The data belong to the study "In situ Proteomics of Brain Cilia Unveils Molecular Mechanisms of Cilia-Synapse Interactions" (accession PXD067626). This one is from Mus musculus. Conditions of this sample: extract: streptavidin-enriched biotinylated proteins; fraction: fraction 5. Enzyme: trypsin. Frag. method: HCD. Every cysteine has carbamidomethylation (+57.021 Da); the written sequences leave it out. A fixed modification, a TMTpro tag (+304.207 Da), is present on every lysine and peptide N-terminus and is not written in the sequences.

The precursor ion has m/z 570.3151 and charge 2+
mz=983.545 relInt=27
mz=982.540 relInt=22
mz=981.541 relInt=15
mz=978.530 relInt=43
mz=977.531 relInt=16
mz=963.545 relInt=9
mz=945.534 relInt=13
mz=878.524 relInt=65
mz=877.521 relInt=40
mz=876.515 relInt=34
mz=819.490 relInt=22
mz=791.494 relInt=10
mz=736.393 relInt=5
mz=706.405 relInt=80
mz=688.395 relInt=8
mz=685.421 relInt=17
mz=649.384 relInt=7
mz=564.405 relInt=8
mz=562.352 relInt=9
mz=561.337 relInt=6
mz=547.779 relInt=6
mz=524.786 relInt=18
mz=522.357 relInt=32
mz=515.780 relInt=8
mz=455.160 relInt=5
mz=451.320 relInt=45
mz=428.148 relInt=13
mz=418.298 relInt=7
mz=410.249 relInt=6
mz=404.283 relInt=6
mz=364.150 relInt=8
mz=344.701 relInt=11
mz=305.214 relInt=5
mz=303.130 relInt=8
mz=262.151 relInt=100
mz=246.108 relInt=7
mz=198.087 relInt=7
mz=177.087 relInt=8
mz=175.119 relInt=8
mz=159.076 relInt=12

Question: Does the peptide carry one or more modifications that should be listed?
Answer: No, nothing to report.

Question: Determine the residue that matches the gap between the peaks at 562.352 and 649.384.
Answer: The match is serine (S): gap 87.032, residue mass 87.032.

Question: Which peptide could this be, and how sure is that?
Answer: LGSSGLGSAS, probability 99%

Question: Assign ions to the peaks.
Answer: 159.076 = y2-H2O, 177.087 = y2, 246.108 = y3-H2O, 303.130 = y4-H2O, 305.214 = intact tag, 418.298 = b1, 562.352 = b3, 649.384 = b4, 688.395 = b5-H2O, 706.405 = b5, 791.494 = a6, 819.490 = b6, 876.515 = b7, 945.534 = b8-H2O, 963.545 = b8

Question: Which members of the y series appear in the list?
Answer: y2.